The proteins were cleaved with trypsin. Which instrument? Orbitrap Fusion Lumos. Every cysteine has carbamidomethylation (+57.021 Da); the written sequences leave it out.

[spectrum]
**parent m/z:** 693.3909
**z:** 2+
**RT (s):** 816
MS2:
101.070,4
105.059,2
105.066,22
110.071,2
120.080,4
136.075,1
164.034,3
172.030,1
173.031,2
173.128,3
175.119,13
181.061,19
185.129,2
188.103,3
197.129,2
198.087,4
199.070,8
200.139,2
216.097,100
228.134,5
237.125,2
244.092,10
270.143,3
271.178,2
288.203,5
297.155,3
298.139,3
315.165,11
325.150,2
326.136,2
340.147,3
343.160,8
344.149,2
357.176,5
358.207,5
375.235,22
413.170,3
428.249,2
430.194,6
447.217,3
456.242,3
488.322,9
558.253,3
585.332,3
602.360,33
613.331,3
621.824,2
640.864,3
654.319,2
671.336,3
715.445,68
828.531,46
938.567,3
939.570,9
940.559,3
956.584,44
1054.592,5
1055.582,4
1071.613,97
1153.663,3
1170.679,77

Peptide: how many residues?
Length: 12 residues.

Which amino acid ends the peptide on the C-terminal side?
R, that is, arginine.

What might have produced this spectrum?
#1 SQVDQLLNISLR (0.99)

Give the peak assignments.
175.119 = y1, 288.203 = y2, 375.235 = y3, 488.322 = y4, 602.360 = y5, 715.445 = y6, 828.531 = y7, 956.584 = y8, 1071.613 = y9, 1170.679 = y10, 216.097 = b2, 315.165 = b3, 430.194 = b4, 558.253 = b5, 671.336 = b6, 271.178 = y2-NH3, 358.207 = y3-NH3, 585.332 = y5-NH3, 938.567 = y8-H2O, 939.570 = y8-NH3, 1054.592 = y9-NH3, 1153.663 = y10-NH3, 640.864 = y11-H2O^2, 198.087 = b2-H2O, 199.070 = b2-NH3, 297.155 = b3-H2O, 298.139 = b3-NH3, 413.170 = b4-NH3, 188.103 = a2, 200.139 = QV-CO internal, 228.134 = QV internal, 244.092 = DQ internal, 343.160 = QVD internal, 357.176 = DQL internal, 428.249 = LNIS internal, 456.242 = VDQL internal, 101.070 = immonium Q

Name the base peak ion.
m/z 216.097 = b2; the first 2 residues (SQ), charge 1+.